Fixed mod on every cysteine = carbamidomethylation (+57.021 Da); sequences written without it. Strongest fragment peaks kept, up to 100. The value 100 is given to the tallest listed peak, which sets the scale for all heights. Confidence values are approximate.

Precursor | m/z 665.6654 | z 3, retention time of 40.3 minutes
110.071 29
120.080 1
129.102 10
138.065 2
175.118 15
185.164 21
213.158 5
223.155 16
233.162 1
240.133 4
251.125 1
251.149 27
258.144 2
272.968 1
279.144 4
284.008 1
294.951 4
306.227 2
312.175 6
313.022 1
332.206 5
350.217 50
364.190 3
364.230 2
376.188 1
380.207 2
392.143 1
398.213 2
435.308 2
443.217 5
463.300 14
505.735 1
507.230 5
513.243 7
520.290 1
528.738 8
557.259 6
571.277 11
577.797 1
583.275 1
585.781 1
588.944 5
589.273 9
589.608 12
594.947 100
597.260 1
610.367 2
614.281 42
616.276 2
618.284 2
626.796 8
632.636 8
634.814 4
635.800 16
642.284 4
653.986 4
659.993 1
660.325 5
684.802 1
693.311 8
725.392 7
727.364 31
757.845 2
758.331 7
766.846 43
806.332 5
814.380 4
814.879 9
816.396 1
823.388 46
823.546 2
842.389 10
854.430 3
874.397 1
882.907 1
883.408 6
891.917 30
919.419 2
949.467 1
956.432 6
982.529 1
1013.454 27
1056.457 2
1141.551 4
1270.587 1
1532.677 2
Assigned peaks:
175.118 → y1
312.175 → y2
443.217 → y3
557.259 → y4
614.281 → y5
727.364 → y6
364.190 → y6^2
842.389 → y7
956.432 → y8
1013.454 → y9
507.230 → y9^2
1141.551 → y10
571.277 → y10^2
1270.587 → y11
635.800 → y11^2
693.311 → y12^2
1532.677 → y13
766.846 → y13^2
823.388 → y14^2
891.917 → y15^2
594.947 → y15^3
213.158 → b2
350.217 → b3
463.300 → b4
610.367 → b5
725.392 → b6
854.430 → b7
982.529 → b8
634.814 → b11^2
626.796 → y11-18^2
684.802 → y12-17^2
757.845 → y13-18^2
758.331 → y13-17^2
814.380 → y14-18^2
814.879 → y14-17^2
882.907 → y15-18^2
883.408 → y15-17^2
332.206 → b3-18
185.164 → a2
435.308 → a4
659.993 → p-17^3
223.155 → IH-28 internal
240.133 → EK-18 internal
251.149 → IH internal
258.144 → EK internal
364.230 → IHL internal
392.143 → FDE internal
513.243 → HLFD internal
110.071 → imm. H
120.080 → imm. F
ID: VIHLFDEKGNDLGNMHR
Conf.: 0.99
Theoretical neutral mass: 1993.9792 Da; Error: -2.4 ppm; Share of listed intensity explained: 85%; Backbone bonds with an ion: 15 of 16; Source protein: Translation initiation factor IF-3, mitochondrial (MTIF3, Q9H2K0); Protein's organism: Homo sapiens; Residues whose order the peaks leave open: V1-I2

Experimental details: Sample: Homo sapiens. Digestion was done with trypsin. The data were collected using HCD fragmentation.